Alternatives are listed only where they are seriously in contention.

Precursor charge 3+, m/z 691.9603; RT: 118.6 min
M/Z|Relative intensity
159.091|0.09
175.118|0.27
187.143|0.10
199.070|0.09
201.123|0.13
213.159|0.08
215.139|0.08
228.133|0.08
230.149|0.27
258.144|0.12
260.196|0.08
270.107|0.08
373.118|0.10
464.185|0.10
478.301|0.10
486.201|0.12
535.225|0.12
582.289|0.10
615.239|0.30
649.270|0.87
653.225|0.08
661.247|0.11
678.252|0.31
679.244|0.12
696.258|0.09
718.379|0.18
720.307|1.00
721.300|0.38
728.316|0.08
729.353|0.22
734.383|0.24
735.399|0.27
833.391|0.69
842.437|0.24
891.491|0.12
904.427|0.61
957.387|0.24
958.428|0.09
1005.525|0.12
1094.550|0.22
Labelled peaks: y6 (720.307); y5 (649.270); y7 (833.391); y8 (904.427); b6-H2O (678.252); y1 (175.118); y4 (535.225); y3 (464.185); b6 (696.258); b2-H2O (199.070); b3-H2O (270.107)
Sequence: ESAMNYMEDVALANAC(cam)ER
Confidence in the match: 90%
PTMs: carbamidomethylation on C16; Chemical formula: C83H132N24O32S3; Calculated mass: 2072.8602 Da; Precursor error: -0.5 ppm; Explained intensity: 49%; Taxon: Mytilus edulis; Neutral mass: 2072.859 Da; Residues the ladder does not order: E1-Y6, M7-V10, C16-E17

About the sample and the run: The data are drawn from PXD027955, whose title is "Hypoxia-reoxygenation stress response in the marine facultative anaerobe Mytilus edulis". The sample material stems from Mytilus edulis. Sample conditions: material: digestive gland mitochondria; extract: phosphoprotein enrichment; treatment: hypoxia-reoxygenation (10 min anoxia, 15 min reoxygenation). Digested with trypsin. The instrument in this experiment was Q Exactive.